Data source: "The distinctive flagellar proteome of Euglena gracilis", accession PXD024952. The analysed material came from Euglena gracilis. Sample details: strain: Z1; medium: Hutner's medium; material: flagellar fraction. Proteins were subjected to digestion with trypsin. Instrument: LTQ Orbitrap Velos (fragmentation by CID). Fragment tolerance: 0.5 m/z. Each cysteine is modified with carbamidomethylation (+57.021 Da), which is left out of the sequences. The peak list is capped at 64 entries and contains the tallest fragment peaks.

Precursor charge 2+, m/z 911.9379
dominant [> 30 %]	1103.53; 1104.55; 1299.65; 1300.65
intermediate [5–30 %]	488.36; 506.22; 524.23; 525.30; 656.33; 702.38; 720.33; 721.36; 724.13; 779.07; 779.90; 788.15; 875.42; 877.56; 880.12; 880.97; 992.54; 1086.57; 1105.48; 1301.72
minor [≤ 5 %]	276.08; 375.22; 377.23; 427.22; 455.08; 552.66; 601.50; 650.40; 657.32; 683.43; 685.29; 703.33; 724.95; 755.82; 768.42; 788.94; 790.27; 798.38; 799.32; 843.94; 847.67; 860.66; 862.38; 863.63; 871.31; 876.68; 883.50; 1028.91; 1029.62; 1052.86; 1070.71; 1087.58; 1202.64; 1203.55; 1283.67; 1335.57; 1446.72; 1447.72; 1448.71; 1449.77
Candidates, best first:
- TFQM(ox)PVPMCNIINGGK (high)
Mods: oxidation on M4; Precursor error: +2.0 ppm; Backbone bonds with an ion: 9 of 15; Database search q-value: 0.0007; Precursor neutral mass: 1821.861 Da
Marked peaks: 375.22 y4, 488.36 y5, 601.50 y6, 875.42 y8, 1103.53 y10, 1202.64 y11, 1299.65 y12, 650.40 y12++, 1446.72 y13, 724.13 y13++, 788.15 y14++, 377.23 b3, 524.23 b4, 720.33 b6, 1335.57 b11, 1448.71 b12, 1086.57 y10-NH3, 506.22 b4-H2O, 702.38 b6-H2O, 525.30 b4 M+1, 721.36 b6 M+1, 1087.58 y10-NH3 M+1, 1104.55 y10 M+1, 1203.55 y11 M+1, 1300.65 y12 M+1, 1447.72 y13 M+1, 1449.77 b12 M+1